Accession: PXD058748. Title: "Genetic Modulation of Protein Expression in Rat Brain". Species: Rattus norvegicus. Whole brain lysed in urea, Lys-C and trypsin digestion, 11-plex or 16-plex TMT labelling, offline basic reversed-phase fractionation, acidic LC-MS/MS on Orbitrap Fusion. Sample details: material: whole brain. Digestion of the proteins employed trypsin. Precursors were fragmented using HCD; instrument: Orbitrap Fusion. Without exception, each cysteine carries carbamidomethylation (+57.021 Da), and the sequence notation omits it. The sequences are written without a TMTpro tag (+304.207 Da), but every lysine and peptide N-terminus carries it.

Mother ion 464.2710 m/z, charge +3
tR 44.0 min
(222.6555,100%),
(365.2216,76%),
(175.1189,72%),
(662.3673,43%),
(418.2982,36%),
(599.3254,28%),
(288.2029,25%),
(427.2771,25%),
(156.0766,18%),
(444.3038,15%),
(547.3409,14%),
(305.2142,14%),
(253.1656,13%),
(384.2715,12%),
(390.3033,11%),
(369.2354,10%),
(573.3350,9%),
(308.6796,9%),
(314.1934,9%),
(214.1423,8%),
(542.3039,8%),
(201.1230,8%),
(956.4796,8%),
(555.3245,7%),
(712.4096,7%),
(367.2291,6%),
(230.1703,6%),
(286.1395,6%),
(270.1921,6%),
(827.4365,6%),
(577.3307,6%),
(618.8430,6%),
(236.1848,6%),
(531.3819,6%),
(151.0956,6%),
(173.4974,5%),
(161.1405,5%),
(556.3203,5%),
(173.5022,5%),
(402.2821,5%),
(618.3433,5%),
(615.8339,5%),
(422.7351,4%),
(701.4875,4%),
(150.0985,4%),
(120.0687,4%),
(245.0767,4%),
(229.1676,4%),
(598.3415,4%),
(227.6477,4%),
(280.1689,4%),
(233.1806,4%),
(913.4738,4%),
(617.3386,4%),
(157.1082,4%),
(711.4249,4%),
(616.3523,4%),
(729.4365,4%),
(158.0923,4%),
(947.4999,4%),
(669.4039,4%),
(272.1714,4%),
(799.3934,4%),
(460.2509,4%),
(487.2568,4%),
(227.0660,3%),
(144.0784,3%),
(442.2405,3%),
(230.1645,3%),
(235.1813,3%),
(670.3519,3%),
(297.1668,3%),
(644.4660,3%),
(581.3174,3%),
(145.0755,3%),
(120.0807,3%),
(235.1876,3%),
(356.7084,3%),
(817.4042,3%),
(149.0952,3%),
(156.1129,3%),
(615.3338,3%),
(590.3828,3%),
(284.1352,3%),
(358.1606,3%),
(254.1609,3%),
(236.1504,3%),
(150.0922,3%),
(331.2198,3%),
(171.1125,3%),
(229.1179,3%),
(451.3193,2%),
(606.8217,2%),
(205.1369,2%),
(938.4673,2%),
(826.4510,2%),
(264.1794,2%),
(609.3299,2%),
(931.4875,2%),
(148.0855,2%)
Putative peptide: LEDLGDLRR (confidence 99%)
Modifications: only the fixed ones | Error: +0.8 ppm | Matched intensity: 66% | Cleavages seen: 8 of 8 | Neutral mass: 1389.791 Da | Order taken from the database: none
Peak identities: 157.1082 = y1-18, 158.0923 = y1-17, 171.1125 = int LG, 175.1189 = y1, 201.1230 = int DL-28, 214.1423 = y3-17^2+, 222.6555 = y3^2+, 227.0660 = int ED-18, 229.1179 = int DL, 245.0767 = int ED, 270.1921 = int LR, 280.1689 = y4^2+, 286.1395 = int DLG, 305.2142 = cleaved tag, 308.6796 = y5^2+, 314.1934 = y2-17, 331.2198 = y2, 356.7084 = y6-17^2+, 358.1606 = int EDL, 365.2216 = y6^2+, 390.3033 = a1, 418.2982 = b1, 422.7351 = y7^2+, 427.2771 = y3-17, 442.2405 = int GDLR, 444.3038 = y3, 487.2568 = y8^2+, 542.3039 = y4-17, 547.3409 = b2, 598.3415 = y5-18, 599.3254 = y5-17, 616.3523 = y5, 662.3673 = b3, 711.4249 = y6-18, 712.4096 = y6-17, 729.4365 = y6, 826.4510 = y7-18, 827.4365 = y7-17, 947.4999 = b6, 956.4796 = y8-17